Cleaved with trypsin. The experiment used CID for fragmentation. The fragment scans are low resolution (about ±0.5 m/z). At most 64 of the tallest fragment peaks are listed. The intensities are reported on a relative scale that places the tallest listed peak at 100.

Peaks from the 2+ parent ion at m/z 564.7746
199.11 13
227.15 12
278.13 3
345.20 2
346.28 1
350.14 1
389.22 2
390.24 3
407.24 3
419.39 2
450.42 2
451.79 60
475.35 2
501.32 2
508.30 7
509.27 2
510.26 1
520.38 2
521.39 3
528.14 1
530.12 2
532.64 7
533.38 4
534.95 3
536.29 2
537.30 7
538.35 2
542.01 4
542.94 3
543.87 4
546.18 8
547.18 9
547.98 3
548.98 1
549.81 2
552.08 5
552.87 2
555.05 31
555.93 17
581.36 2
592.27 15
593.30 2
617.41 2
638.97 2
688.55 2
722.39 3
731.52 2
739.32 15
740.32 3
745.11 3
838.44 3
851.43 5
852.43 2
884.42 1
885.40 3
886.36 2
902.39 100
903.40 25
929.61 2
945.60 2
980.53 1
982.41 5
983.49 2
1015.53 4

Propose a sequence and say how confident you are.
1. IIYM[+15.9949]GQEMK [0.99]

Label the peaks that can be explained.
199.11 = a(2) | 227.15 = b(2) | 278.13 = y(2) | 389.22 = y(3)-H2O | 390.24 = b(3) | 407.24 = y(3) | 451.79 = y(7) 2+ | 508.30 = y(8) 2+ | 537.30 = b(4) | 538.35 = b(4) M+1 | 592.27 = y(5) | 593.30 = y(5) M+1 | 722.39 = b(6) | 739.32 = y(6) | 740.32 = y(6) M+1 | 851.43 = b(7) | 852.43 = b(7) M+1 | 885.40 = y(7)-NH3 | 886.36 = y(7)-NH3 M+1 | 902.39 = y(7) | 903.40 = y(7) M+1 | 982.41 = b(8) | 983.49 = b(8) M+1 | 1015.53 = y(8)

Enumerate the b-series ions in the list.
b2, b3, b4, b6, b7 and b8.

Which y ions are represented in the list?
y2, y3, y5, y6, y7 and y8.

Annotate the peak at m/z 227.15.
m/z 227.15 is labelled b(2), which refers to the first 2 residues (II), charge 1+.